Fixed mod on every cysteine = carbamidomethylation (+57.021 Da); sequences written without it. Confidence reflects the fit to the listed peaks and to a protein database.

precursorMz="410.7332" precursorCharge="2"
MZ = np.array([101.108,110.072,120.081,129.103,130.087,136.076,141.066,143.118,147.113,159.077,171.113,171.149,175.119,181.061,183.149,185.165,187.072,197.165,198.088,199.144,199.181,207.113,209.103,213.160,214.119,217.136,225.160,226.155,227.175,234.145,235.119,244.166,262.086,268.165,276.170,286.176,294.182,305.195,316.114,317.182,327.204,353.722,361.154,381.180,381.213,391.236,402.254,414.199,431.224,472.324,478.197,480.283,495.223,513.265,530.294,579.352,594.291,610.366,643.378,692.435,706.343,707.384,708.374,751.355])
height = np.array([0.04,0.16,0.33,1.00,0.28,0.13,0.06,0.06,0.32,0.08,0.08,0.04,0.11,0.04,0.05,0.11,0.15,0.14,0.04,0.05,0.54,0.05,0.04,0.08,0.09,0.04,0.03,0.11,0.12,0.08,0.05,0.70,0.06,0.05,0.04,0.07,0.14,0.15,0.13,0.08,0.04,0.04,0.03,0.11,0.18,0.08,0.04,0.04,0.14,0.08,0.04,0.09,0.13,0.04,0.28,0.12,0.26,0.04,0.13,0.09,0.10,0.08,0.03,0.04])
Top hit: ILVNM[Oxidation]SK
Confidence: confident
Next best: none found
Molecular formula: C35H65N9O11S
Theoretical neutral mass: 819.4524 Da
Precursor error: -0.7 ppm
Intensity explained: 45%
Bond coverage: 5 of 6
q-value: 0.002
Observed mass: 819.452 Da
Order not shown by the fragments: none
Peak labels: y1-18 = 129.103, a2 = 199.181, y1 = 147.113, y1-17 = 130.087, y5-64 = 530.294, y5 = 594.291, y4-64 = 431.224, y6-64 = 643.378, y4 = 495.223, b2 = 227.175, y3 = 381.180, y3-64 = 317.182, y2 = 234.145, y4-17 = 478.197, internal-LVN = 327.204, immonium K = 101.108, internal-VNM[Oxidation] = 361.154

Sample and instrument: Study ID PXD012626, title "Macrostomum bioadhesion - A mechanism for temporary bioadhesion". The sample is from Macrostomum lignano. Conditions of this sample: strain: DV1. enzyme=trypsin. The peptide ions were fragmented by HCD; the mass spectrometer was Q Exactive.